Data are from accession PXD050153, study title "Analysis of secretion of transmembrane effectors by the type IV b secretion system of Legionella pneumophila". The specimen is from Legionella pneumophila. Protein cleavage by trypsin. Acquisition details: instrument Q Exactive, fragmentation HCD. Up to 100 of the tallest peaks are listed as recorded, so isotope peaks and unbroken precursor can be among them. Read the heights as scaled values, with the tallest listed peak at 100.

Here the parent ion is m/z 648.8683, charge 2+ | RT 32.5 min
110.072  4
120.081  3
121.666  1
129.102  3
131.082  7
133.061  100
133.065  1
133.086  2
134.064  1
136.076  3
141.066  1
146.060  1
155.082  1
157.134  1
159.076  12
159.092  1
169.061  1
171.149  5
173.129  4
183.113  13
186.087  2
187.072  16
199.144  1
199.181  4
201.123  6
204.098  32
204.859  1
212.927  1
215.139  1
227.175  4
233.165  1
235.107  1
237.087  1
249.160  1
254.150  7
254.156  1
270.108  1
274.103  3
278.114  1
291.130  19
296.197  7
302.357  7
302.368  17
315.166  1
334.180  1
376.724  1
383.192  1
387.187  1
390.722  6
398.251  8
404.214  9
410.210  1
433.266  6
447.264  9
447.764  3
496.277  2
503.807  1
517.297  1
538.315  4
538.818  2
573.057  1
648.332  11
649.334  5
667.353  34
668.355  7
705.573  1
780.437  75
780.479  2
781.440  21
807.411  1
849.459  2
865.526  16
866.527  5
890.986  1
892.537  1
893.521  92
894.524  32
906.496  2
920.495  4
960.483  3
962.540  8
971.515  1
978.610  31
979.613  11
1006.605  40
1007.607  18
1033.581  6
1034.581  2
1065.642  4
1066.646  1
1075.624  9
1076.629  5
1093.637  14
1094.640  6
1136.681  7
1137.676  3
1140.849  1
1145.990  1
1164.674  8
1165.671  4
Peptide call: AGLRPGDIIISAN - very high, 99%
PTMs: none; Monoisotopic mass: 1295.7197 Da; Error: +1.8 ppm; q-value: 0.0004; Specificity: one end was not made by the enzyme
What each peak is: 131.082: int SA-CO, 133.061: y1, 134.064: y1 13C, 141.066: int SA-H2O, 155.082: int PG, 159.076: int SA, 173.129: int IS-CO, 183.113: int IS-H2O, 186.087: y2-H2O, 187.072: y2-NH3, 199.181: int II-CO, 201.123: int IS, 204.098: y2, 227.175: int II, 270.108: int PGD, 274.103: y3-NH3, 291.130: y3, 334.180: b7++, 383.192: int PGDI, 387.187: y4-NH3, 390.722: b8++, 398.251: b4, 404.214: y4, 447.264: b9++, 447.764: b9++ 13C, 496.277: int PGDII, 503.807: b10++, 517.297: y5, 538.315: b11-H2O++, 538.818: b11-H2O++ 13C, 667.353: b7, 668.355: b7 13C, 780.437: b8, 781.440: b8 13C, 865.526: a9, 866.527: a9 13C, 893.521: b9, 894.524: b9 13C, 978.610: a10, 979.613: a10 13C, 1006.605: b10, 1007.607: b10 13C, 1065.642: a11, 1066.646: a11 13C, 1075.624: b11-H2O, 1076.629: b11-H2O 13C, 1093.637: b11, 1094.640: b11 13C, 1136.681: a12, 1137.676: a12 13C, 1164.674: b12, 1165.671: b12 13C